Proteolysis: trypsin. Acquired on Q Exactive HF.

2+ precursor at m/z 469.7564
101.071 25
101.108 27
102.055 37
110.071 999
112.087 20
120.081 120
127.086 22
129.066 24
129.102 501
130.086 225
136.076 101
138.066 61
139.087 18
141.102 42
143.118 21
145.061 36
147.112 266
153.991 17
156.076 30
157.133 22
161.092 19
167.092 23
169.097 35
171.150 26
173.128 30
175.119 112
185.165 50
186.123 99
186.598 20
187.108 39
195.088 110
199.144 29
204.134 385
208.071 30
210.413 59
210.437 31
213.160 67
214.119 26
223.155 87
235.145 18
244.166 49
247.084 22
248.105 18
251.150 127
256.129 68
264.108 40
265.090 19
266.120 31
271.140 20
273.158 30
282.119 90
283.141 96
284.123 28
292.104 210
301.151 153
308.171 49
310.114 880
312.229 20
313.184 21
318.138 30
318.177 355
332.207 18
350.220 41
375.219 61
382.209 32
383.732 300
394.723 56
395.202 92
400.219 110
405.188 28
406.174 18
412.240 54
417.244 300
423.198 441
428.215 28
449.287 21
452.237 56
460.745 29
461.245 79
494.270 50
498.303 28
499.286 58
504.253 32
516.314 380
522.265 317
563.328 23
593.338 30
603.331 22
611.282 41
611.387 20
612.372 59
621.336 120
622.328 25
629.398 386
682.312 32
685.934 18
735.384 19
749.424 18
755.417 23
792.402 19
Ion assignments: {"101.108": "immonium K", "110.071": "immonium H", "129.102": "y1-H2O+", "130.086": "y1-NH3+", "145.061": "a2+", "147.112": "y1+", "167.092": "int GH-CO", "171.150": "int VV-CO", "185.165": "int LV-CO", "186.123": "y2-H2O+", "187.108": "y2-NH3+", "195.088": "int GH", "199.144": "int VV", "204.134": "y2+", "213.160": "int LV", "214.119": "int VN", "223.155": "int HL-CO", "251.150": "int HL", "271.140": "int VNG", "282.119": "a3+", "292.104": "b3-H2O+", "301.151": "y3-NH3+", "308.171": "int GHL", "310.114": "b3+", "312.229": "int LVV", "313.184": "int VVN", "318.177": "y3+", "350.220": "int HLV", "375.219": "y7-NH3++", "383.732": "y7++", "395.202": "a4+", "400.219": "y4-NH3+", "405.188": "b4-H2O+", "412.240": "y8++", "417.244": "y4+", "423.198": "b4+", "449.287": "int HLVV", "460.745": "prec-H2O++", "461.245": "prec-NH3++", "494.270": "a5+", "499.286": "y5-NH3+", "504.253": "b5-H2O+", "516.314": "y5+", "522.265": "b5+", "593.338": "a6+", "612.372": "y6-NH3+", "621.336": "b6+", "629.398": "y6+", "735.384": "b7+", "749.424": "y7-NH3+", "792.402": "b8+"}
Candidate: DGHLVVNGK 99%
Elemental formula: C40H67N13O13; Error: +0.1 ppm; Backbone bonds with an ion: 8 of 8; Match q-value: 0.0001; Observed mass: 937.498 Da; Residues the ladder does not order: none